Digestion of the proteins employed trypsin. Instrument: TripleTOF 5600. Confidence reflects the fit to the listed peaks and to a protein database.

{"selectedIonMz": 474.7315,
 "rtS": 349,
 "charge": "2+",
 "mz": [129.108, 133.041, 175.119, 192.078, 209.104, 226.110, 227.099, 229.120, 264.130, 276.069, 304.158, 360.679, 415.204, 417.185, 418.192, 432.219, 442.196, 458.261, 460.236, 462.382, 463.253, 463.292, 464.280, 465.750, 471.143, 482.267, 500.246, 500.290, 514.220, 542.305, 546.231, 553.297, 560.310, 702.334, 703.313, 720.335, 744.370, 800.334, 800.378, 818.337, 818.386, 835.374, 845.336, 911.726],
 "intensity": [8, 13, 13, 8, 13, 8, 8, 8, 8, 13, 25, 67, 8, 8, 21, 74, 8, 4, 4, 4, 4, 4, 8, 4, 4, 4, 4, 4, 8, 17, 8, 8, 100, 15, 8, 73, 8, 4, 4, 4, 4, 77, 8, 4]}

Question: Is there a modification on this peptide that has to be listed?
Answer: Modified: yes (carbamidomethylation on C3).

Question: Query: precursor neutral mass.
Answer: Multiplying (m/z − 1.00728) by 2 gives a neutral mass of 947.448 Da.

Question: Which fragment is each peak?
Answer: 175.119 is y1+, 304.158 is y2+, 432.219 is y3+, 560.310 is y4+, 720.335 is y5+, 360.679 is y5++, 835.374 is y6+, 418.192 is y6++, 229.120 is b2+, 542.305 is y4-H2O+, 702.334 is y5-H2O+, 703.313 is y5-NH3+, 818.337 is y6-NH3+, 546.231 is internal-C[Carbamidomethyl]KQE

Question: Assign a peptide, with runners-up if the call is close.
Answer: LDC[Carbamidomethyl]KQER
Certainty: 99%

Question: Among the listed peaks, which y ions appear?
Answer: y1, y2, y3, y4, y5 and y6.

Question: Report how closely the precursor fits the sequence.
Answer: Since the calculated m/z is 474.7320, the error works out to -1.1 ppm.

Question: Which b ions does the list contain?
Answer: b2.